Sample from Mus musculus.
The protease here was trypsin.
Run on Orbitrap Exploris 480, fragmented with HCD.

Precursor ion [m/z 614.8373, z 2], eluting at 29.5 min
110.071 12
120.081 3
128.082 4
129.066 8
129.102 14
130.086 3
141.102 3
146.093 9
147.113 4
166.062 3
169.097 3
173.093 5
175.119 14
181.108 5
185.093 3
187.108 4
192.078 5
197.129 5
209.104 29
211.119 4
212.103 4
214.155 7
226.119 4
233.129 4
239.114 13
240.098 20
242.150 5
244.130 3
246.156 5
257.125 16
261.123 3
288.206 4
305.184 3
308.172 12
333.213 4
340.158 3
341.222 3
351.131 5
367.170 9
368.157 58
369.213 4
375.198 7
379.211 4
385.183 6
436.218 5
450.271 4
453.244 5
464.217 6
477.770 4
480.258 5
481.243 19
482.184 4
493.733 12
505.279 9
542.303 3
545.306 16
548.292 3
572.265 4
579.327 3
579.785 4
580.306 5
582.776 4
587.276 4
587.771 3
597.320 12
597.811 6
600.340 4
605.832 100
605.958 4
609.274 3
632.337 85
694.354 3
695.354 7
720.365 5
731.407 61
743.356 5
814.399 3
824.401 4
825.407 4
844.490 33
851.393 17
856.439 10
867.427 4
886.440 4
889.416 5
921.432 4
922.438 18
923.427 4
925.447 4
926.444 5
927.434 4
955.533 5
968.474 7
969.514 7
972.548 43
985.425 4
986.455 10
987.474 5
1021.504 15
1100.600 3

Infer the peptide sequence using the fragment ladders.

Precursor record: m/z 614.8373 | charge 2+ | neutral mass 1227.660 Da.

y-ion series, C-terminus onward, starting at 19.018 (water plus a proton):
y1 175.119: +156.101 = R
y3 375.198: +200.079 = a gap consistent with A + E
y5 545.306: +170.108 = a gap consistent with A + V, or G + L/I
y6 632.337: +87.031 = S
y7 731.407: +99.070 = V
y8 844.490: +113.083 = L/I
y9 972.548: +128.058 = Q
y10 1100.600: +128.052 = Q
From the final y ion to the full peptide (MH+): 128.07 = Q

b ions read from the N-terminal end; the starting point is a proton (1.007):
b2 257.125: +256.118 = possibly Q + Q
b3 385.183: +128.058 = Q

So far the sequence reads QQQLVS[170.108][200.079]R, with masses in place of the unread parts. Any L could be I.

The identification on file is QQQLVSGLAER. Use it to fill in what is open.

170.108 Da is GL, whose residues add up to 170.106.
200.079 Da is AE, whose residues add up to 200.080.
Whole peptide: calculated 1227.657 Da, measured 1227.660.

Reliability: 0.99
Ions assigned: 169.097 [int. VS-H2O], 175.119 [y1], 187.108 [int. VS], 214.155 [int. QL-CO], 226.119 [int. VSG-H2O], 239.114 [b2-H2O], 240.098 [b2-NH3], 242.150 [int. QL], 244.130 [int. VSG], 257.125 [b2], 367.170 [b3-H2O], 368.157 [b3-NH3], 375.198 [y3], 385.183 [b3], 477.770 [y9-H2O++], 480.258 [b4-H2O], 481.243 [b4-NH3], 545.306 [y5], 579.327 [b5-H2O], 580.306 [b5-NH3], 605.832 [p-H2O++], 632.337 [y6], 731.407 [y7], 844.490 [y8], 972.548 [y9], 1100.600 [y10]